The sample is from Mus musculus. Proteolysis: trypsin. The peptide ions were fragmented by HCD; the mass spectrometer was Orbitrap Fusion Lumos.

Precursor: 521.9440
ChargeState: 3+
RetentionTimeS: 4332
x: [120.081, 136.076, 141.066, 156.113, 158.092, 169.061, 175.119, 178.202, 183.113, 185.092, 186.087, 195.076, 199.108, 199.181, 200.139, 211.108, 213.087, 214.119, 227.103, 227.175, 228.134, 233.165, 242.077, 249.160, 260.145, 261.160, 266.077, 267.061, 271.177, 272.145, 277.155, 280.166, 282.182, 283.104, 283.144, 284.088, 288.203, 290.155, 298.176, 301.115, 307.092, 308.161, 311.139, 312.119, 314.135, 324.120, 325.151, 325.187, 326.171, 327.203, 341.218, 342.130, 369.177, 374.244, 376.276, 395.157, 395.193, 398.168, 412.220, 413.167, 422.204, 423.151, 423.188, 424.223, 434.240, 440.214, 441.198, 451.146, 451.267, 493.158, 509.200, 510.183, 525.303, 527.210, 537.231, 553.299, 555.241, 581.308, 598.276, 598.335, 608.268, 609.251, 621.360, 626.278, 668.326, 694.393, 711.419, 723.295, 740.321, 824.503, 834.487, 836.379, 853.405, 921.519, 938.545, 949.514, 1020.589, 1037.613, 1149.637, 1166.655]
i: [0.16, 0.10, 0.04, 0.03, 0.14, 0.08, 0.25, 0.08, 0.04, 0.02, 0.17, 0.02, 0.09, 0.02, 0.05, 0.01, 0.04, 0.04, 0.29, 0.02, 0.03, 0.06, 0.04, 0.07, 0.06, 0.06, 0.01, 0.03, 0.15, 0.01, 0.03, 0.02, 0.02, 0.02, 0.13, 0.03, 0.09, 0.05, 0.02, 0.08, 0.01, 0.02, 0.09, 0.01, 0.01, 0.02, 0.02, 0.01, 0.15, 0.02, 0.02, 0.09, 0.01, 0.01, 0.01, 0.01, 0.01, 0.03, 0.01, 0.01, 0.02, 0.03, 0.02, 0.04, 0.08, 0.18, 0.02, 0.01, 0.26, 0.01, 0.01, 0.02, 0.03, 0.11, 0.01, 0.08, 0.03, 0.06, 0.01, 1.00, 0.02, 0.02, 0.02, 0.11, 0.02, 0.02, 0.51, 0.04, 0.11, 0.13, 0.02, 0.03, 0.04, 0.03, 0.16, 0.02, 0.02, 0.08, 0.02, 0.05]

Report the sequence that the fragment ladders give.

The precursor is at m/z 521.9440, its charge is 3+, and its neutral mass is 1562.810 Da.

From a start of water plus a proton (19.018), the y ions read from the C-terminal end:
y1 175.119: +156.101 = R
y2 288.203: +113.084 = L/I
y3 451.267: +163.064 = Y
y4 598.335: +147.068 = F
y5 711.419: +113.084 = L/I
y6 824.503: +113.084 = L/I
y7 938.545: +114.042 = N
y8 1037.613: +99.068 = V
y9 1166.655: +129.042 = E
The gap from the last y ion to the whole peptide (MH+) is 397.16, which corresponds to an unread stretch

b ladder as read from the N-terminus, with a proton (1.007) as the base:
b2 186.087: +185.080 = maybe A + N, or G + Q; order not shown
b3 301.115: +115.028 = D
b4 398.168: +97.053 = P
b5 527.210: +129.042 = E
b6 626.278: +99.068 = V
b7 740.321: +114.043 = N
b8 853.405: +113.084 = L/I

Sequence with mass gaps: [185.080]DPEVNLLFYLR. L = Leu or Ile.

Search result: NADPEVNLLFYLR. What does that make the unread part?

- NA: calculated 185.080, observed 185.080
Its calculated mass is 1562.809 Da, and the precursor gives 1562.810.

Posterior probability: 99%
Peaks accounted for: 175.119 [y1] | 288.203 [y2] | 451.267 [y3] | 598.335 [y4] | 711.419 [y5] | 824.503 [y6] | 938.545 [y7] | 1037.613 [y8] | 1166.655 [y9] | 186.087 [b2] | 301.115 [b3] | 398.168 [b4] | 527.210 [b5] | 626.278 [b6] | 740.321 [b7] | 853.405 [b8] | 271.177 [y2-NH3] | 434.240 [y3-NH3] | 581.308 [y4-NH3] | 694.393 [y5-NH3] | 921.519 [y7-NH3] | 1020.589 [y8-NH3] | 1149.637 [y9-NH3] | 169.061 [b2-NH3] | 283.104 [b3-H2O] | 284.088 [b3-NH3] | 509.200 [b5-H2O] | 510.183 [b5-NH3] | 608.268 [b6-H2O] | 609.251 [b6-NH3] | 723.295 [b7-NH3] | 836.379 [b8-NH3] | 158.092 [a2] | 185.092 [int DP-CO] | 199.108 [int PE-CO] | 199.181 [int LL-CO] | 200.139 [int NL-CO] | 213.087 [int DP] | 214.119 [int VN] | 227.103 [int PE] | 227.175 [int LL] | 228.134 [int NL] | 233.165 [int LF-CO] | 249.160 [int YL-CO] | 261.160 [int LF] | 277.155 [int YL] | 283.144 [int FY-CO] | 308.161 [int PEV-H2O] | 311.139 [int FY] | 324.120 [int DPE-H2O] | 326.171 [int PEV] | 327.203 [int VNL] | 341.218 [int NLL] | 342.130 [int DPE] | 374.244 [int LLF] | 413.167 [int ADPE] | 424.223 [int LFY] | 440.214 [int PEVN] | 441.198 [int DPEV] | 553.299 [int PEVNL] | 120.081 [immonium F] | 136.076 [immonium Y]